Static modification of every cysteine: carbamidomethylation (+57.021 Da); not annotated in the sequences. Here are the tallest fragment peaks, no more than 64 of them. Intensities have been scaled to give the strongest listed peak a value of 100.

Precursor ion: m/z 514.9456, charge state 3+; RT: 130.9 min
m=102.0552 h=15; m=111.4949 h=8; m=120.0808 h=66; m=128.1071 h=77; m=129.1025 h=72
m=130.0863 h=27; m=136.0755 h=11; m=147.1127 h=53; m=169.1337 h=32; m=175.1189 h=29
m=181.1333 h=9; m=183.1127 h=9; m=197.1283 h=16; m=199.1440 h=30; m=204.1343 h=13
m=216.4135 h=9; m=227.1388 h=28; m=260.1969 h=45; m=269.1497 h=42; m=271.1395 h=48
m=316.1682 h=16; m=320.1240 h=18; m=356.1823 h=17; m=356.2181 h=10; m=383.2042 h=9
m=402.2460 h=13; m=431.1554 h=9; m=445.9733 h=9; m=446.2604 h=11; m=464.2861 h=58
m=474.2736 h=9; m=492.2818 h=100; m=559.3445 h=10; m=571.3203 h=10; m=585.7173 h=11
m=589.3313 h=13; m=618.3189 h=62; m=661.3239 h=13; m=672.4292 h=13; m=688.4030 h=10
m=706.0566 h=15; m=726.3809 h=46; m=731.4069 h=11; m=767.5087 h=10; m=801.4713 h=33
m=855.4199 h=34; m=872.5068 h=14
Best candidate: KYSIPVEFDGFIK
Match probability: 99%
Could also be: none
Modifications: none
Intensity explained: 53%
Cleavages seen: 8 of 12
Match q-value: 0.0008
Neutral mass: 1541.815 Da
Order taken from the database: K1-I4, F8-D9
Labelled peaks: 102.06 imm E, 120.08 imm F, 129.10 y1-H2O, 130.09 y1-NH3, 136.08 imm Y, 147.11 y1, 169.13 int(PV-CO), 197.13 int(PV), 204.13 y3++, 260.20 y2, 320.12 int(FDG), 464.29 y4, 474.27 b4-H2O, 492.28 b4, 571.32 b5-H2O, 589.33 b5, 688.40 b6, 726.38 y6, 855.42 y7

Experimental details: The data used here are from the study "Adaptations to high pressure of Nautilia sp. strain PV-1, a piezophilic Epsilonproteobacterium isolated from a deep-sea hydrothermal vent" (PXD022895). Species: Nautilia sp. PV-1. Sample details: strain: PV-1; material: cells; genome: NZ_CP026530. Enzyme used for proteolysis: trypsin. For these measurements the instrument was Q Exactive HF.